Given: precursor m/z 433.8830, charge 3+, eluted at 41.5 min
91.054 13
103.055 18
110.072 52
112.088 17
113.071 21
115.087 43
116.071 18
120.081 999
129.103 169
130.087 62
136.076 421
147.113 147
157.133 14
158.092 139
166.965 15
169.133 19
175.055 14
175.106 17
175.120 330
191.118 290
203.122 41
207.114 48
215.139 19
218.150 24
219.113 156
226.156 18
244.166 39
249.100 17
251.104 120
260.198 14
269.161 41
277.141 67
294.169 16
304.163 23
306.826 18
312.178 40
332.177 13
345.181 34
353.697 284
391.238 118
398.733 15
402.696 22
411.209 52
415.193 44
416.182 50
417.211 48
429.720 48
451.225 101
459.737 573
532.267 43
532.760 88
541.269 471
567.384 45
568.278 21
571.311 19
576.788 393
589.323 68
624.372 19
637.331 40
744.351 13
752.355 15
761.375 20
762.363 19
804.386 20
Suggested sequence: FAYPDTHRHR
Confidence: secure
Error: +0.2 ppm
Share of listed intensity explained: 74%
Termini: one end was not made by the enzyme
Order taken from the database: T6-R8
Peak identities: imm(H) = 110.072; imm(R-NH3) = 112.088; imm(F) = 120.081; imm(Y) = 136.076; y(1)-NH3 = 158.092; y(1) = 175.120; a(2) = 191.118; b(2) = 219.113; y(2)-H2O = 294.169; y(7)(3+) = 306.826; y(2) = 312.178; y(5)-NH3(2+) = 345.181; y(5)(2+) = 353.697; y(6)-NH3(2+) = 402.696; y(6)(2+) = 411.209; y(7)-NH3(2+) = 451.225; y(7)(2+) = 459.737; y(8)-H2O(2+) = 532.267; y(8)-NH3(2+) = 532.760; y(8)(2+) = 541.269; y(9)-NH3(2+) = 568.278; y(9)(2+) = 576.788; PDTHRH internal = 744.351; y(6)-NH3 = 804.386

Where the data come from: The sample originates from Mus musculus. Conditions of this sample: material: primary hepatocytes; genotype: liver-specific Cluh knockout. Proteins were proteolysed with trypsin. Run on Q Exactive, fragmented with HCD.